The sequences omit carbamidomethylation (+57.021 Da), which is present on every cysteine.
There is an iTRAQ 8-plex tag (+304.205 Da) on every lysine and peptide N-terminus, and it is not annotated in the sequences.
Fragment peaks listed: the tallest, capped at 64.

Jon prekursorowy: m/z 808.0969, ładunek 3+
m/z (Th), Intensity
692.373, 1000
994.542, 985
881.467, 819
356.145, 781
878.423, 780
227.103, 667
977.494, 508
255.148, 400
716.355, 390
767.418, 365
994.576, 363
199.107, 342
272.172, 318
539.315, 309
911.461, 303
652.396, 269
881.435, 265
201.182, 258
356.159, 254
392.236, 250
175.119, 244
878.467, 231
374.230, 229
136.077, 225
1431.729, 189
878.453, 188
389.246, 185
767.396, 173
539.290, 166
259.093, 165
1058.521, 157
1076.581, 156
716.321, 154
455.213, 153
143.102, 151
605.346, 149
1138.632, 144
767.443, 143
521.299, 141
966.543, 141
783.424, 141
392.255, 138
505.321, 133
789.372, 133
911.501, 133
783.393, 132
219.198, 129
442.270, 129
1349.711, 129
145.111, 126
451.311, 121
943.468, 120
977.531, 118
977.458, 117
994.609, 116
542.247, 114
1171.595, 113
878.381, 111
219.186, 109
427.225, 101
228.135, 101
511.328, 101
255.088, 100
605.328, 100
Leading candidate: SLYDQINLIDQVPDDTLR
Conf.: 0.90
Runners-up: none found
Modified residues: only the fixed ones
Formula: C99[13C]7H172N27[15N]O36
Monoisotopic mass: 2421.2694 Da
Mass error: -0.2 ppm
Matched intensity: 13%
Bonds covered: 9 of 17
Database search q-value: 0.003
Observed mass: 2421.269 Da
Specificity: one end was not made by the enzyme
Residues the ladder does not order: S1-L2, Y3-D4, I6-L8, Q11-V12, P13-D15, T16-L17
Fragment assignments: 175.12 is y1 | 389.25 is y3 | 716.36 is y6 | 943.47 is y8 | 1058.52 is y9 | 1171.60 is y10 | 505.32 is b2 | 783.42 is b4 | 911.46 is b5 | 136.08 is imm(Y)

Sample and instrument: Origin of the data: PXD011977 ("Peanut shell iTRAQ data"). The sample analysed here came from Arachis hypogaea. The sample: run type: fraction series; material: shell; extract: high-pH reversed-phase peptide fraction; itraq channels: mixed treatment conditions. Enzymatic digestion was performed using trypsin. The instrument used was TripleTOF 5600.